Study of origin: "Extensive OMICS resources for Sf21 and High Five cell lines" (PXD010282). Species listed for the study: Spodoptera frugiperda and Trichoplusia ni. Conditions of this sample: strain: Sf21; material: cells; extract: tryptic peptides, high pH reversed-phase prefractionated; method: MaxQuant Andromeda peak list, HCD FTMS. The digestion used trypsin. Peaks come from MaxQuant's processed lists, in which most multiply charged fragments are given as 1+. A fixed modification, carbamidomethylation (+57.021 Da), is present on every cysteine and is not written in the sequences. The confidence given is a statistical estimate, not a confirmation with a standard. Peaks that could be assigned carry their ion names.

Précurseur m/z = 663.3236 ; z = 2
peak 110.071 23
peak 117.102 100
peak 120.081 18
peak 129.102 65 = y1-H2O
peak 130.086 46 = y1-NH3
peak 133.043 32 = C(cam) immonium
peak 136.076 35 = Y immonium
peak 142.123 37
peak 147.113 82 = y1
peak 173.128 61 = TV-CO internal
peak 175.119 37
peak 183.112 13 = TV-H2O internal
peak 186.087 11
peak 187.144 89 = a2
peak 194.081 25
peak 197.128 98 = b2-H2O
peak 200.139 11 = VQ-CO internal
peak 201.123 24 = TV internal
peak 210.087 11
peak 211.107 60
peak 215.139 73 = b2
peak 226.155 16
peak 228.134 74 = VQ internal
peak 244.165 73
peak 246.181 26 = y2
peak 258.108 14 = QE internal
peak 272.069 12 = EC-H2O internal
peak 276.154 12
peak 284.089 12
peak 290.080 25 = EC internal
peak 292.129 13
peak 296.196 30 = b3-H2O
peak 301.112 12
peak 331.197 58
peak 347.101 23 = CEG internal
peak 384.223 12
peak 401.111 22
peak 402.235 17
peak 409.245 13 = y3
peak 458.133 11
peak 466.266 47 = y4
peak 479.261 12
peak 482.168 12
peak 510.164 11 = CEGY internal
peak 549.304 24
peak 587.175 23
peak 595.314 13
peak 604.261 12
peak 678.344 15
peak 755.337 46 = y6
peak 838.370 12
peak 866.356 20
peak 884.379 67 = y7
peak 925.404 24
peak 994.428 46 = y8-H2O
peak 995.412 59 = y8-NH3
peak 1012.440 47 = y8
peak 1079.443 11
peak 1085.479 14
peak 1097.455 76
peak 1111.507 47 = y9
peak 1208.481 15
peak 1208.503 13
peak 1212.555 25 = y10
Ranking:
1. ITVQECEGYVK	confident, 99%
Matched intensity: 59%; Bond coverage: 9 of 10; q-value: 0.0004; Measured neutral mass: 1324.633 Da